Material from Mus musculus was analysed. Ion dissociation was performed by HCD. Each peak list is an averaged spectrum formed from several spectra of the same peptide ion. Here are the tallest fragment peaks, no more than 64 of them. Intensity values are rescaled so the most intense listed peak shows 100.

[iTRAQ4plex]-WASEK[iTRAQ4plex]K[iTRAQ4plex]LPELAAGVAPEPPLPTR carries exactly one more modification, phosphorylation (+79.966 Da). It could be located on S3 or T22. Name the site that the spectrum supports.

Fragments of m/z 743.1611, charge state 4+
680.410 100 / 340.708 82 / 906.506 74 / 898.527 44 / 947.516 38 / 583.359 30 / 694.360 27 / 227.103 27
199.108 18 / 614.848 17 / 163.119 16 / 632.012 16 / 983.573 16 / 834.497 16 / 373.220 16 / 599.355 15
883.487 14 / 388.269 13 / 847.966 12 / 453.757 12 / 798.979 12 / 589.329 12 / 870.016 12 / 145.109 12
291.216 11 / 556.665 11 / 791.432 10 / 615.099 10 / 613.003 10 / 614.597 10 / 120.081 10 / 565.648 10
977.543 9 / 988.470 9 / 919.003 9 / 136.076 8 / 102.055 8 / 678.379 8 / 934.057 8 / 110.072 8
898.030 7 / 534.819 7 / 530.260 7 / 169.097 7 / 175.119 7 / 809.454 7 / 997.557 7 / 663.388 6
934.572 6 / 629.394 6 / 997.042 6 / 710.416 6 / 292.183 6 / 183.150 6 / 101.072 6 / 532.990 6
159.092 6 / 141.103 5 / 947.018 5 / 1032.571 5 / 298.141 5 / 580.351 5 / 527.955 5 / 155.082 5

Ion evidence (y(6)^2+ at 340.708, y(6) at 680.410 and y(8) at 906.506) fits S3, not T22. [iTRAQ4plex]-WAS[Phospho]EK[iTRAQ4plex]K[iTRAQ4plex]LPELAAGVAPEPPLPTR, with S3 as the site.

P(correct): 99%
Fragment ions:
  680.410 y(6)
  340.708 y(6)^2+
  906.506 y(8)
  898.527 b(13)-H3PO4^2+
  947.516 b(13)^2+
  583.359 y(5)
  227.103 int PE
  199.108 int PT
  632.012 b(13)^3+
  983.573 b(15)-H3PO4^2+
  834.497 b(11)-H3PO4^2+
  373.220 y(3)
  883.487 b(11)^2+
  847.966 b(10)^2+
  453.757 y(8)^2+
  798.979 b(10)-H3PO4^2+
  589.329 b(11)^3+
  870.016 b(12)-H3PO4^2+
  145.109 tag ion
  791.432 b(9)^2+
  613.003 b(12)^3+
  565.648 b(10)^3+
  977.543 y(9)
  919.003 b(12)^2+
  102.055 Imm-E
  678.379 b(7)^2+
  169.097 int AP
  175.119 y(1)
  809.454 y(7)
  997.557 b(14)^2+ iso1
  663.388 y(6)-NH3
  629.394 b(7)-H3PO4^2+
  997.042 b(14)^2+
  292.183 y(5)^2+
  159.092 Imm-W
  141.103 int AP-CO
  1032.571 b(15)^2+
  298.141 int APE
  527.955 b(9)^3+